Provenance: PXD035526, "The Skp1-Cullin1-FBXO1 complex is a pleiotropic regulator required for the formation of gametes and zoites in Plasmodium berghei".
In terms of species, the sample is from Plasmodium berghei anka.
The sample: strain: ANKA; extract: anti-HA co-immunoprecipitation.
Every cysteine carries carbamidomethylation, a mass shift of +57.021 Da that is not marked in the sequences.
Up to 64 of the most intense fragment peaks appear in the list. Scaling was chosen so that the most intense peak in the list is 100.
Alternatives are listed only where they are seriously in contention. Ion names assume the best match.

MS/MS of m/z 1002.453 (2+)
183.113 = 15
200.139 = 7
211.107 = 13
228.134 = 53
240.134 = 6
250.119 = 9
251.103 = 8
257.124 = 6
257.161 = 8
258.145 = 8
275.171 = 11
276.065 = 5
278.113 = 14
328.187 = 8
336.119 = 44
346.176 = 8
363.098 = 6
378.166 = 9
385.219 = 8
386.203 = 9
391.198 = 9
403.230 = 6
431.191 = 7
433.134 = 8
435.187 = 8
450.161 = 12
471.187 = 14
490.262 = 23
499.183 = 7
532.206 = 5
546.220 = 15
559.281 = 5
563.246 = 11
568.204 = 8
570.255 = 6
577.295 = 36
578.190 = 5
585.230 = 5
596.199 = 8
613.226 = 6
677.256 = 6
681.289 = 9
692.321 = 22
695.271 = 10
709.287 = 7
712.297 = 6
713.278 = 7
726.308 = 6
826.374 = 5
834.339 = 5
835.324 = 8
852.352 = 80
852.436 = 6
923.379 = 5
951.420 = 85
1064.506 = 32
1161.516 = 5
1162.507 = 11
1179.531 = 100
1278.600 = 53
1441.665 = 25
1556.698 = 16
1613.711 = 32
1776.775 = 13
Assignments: y2 +QK = 275.171, y3 +Q = 403.230, y4 +S = 490.262, y5 +S = 577.295, y6 +D = 692.321, y7 +C = 852.352, y8 +V = 951.420, y9 +I = 1064.506, y10 +D = 1179.531, y11 +V = 1278.600, y12 +Y = 1441.665, y13 +D = 1556.698, y14 +G = 1613.711, y15 +Y = 1776.775, b2 +IN = 228.134, b3 +Y = 391.198, b5 +GD = 563.246, b6 +Y = 726.308, y2-H2O = 257.161, y2-NH3 = 258.145, y3-H2O = 385.219, y3-NH3 = 386.203, y5-H2O = 559.281, y7-H2O = 834.339, y7-NH3 = 835.324, y10-H2O = 1161.516, y10-NH3 = 1162.507, b2-NH3 = 211.107, b4-NH3 = 431.191, b5-NH3 = 546.220, b6-NH3 = 709.287, b8-NH3 = 923.379, a2 = 200.139, int. NY-CO = 250.119, int. QQ = 257.124, int. CD = 276.065, int. NY = 278.113, int. VDI = 328.187, int. YGD = 336.119, int. CDS = 363.098, int. DYV = 378.166, int. GDYV = 435.187, int. NYGD = 450.161, int. YGDY = 499.183
Call: INYGDYVDIVCDSSQQK (99%)
Modified residues: only the fixed ones
Chemical formula: C85H130N22O32S
Backbone bonds with an ion: 14 of 16
Neutral mass: 2002.891 Da
Order not shown by the fragments: I1-N2, Q16-K17